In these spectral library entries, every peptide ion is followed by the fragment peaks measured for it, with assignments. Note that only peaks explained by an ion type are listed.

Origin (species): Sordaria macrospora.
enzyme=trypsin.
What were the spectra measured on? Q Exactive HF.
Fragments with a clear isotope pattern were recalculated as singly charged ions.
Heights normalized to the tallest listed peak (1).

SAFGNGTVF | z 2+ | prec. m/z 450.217
72.08 , 0.434 "imm V"
74.06 , 0.068 "imm T"
120.08 , 1.000 "imm F"
131.08 , 0.189 "a(2)+"
159.08 , 0.148 "b(2)+"
166.09 , 0.967 "y(1)+"
173.13 , 0.086 "TV-CO internal"
183.11 , 0.021 "TV-H2O internal"
201.12 , 0.031 "TV internal"
205.10 , 0.019 "FG internal"
265.16 , 0.086 "y(2)+"
306.15 , 0.023 "b(3)+"
319.14 , 0.037 "FGN internal"
330.14 , 0.021 "GNGT internal"
376.16 , 0.028 "FGNG internal"
459.20 , 0.053 "b(5)-H2O+"
460.19 , 0.038 "b(5)-NH3+"
477.21 , 0.019 "b(5)+"
516.22 , 0.018 "b(6)-H2O+"
617.27 , 0.074 "b(7)-H2O+"
Assignment confidence: 0.98